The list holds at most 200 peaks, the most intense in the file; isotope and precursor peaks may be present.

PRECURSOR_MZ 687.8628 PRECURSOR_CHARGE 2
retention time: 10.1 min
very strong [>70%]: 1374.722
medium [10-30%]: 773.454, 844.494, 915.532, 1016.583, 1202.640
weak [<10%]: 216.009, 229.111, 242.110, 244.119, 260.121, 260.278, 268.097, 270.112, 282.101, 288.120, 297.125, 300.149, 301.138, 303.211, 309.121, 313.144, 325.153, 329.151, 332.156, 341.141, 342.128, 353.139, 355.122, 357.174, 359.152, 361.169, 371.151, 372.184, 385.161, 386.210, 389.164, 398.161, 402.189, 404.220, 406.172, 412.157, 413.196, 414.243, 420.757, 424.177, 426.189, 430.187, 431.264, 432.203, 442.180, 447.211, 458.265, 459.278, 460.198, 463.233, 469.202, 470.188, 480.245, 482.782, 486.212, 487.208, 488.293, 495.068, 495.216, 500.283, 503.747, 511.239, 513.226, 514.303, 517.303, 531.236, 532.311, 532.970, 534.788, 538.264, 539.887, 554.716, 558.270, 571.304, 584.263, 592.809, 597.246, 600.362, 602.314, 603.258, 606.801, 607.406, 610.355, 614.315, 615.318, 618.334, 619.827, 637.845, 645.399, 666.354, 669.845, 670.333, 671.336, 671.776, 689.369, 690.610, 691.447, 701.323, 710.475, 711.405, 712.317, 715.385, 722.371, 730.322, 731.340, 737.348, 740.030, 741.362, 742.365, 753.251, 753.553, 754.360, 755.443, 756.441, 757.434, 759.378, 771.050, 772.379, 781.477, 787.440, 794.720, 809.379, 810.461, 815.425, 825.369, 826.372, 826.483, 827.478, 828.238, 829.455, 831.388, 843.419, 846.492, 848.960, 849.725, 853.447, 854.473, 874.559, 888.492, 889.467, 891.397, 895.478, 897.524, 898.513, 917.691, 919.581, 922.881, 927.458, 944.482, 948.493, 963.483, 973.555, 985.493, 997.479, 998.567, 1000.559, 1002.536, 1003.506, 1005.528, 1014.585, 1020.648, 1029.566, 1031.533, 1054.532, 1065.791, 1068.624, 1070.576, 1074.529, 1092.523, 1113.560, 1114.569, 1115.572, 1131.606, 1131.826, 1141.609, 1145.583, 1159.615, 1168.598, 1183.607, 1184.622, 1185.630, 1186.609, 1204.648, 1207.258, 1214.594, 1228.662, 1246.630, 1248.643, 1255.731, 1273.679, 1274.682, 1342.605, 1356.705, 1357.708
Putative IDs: {"TAADTAAQITQRK": "confident"}
Monoisotopic mass: 1373.7263 Da
Mass error: -11.1 ppm
Bond coverage: 11 of 12
Residues the ladder does not order: R12-K13
Identified fragments: 288.120 is int(ADT), 303.211 is y2, 341.141 is b4-H2O, 359.152 is b4, 372.184 is int(TAAQ), 386.210 is int(TQR), 414.243 is y3-NH3, 431.264 is y3, 432.203 is a5, 458.265 is y8²⁺, 460.198 is b5, 500.283 is y9-NH3²⁺, 513.226 is b6-H2O, 514.303 is y4-H2O, 531.236 is b6, 532.311 is y4, 584.263 is b7-H2O, 592.809 is y11-H2O²⁺, 645.399 is y5, 712.317 is b8-H2O, 730.322 is b8, 755.443 is y6-H2O, 756.441 is y6-H2O iso1, 773.454 is y6, 815.425 is a9, 826.483 is y7-H2O, 827.478 is y7-H2O iso1, 843.419 is b9, 844.494 is y7, 897.524 is y8-H2O, 898.513 is y8-NH3, 915.532 is y8, 998.567 is y9-H2O, 1016.583 is y9, 1114.569 is y10-NH3, 1115.572 is y10-NH3 iso1, 1131.606 is y10, 1184.622 is y11-H2O, 1185.630 is y11-NH3, 1202.640 is y11, 1273.679 is y12, 1274.682 is y12 iso1, 1374.722 is precursor

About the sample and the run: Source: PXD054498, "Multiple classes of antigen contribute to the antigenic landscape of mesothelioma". The sample was taken from Homo sapiens. Pleural effusion cells lysed; HLA class I complexes immunoprecipitated with W6/32 on Protein A resin, eluted with 10% acetic acid, filtered through a 5 kDa cutoff; Evosep One Whisper 20 SPD, timsTOF Pro 2 DDA with iRT peptides. Sample details: material: pleural effusion cells; clinical group: epithelioid malignant pleural mesothelioma; extract: HLA class I peptides (W6/32 immunoprecipitation). No protease digestion was performed before the peptides were measured. Which instrument? Bruker Daltonics timsTOF series.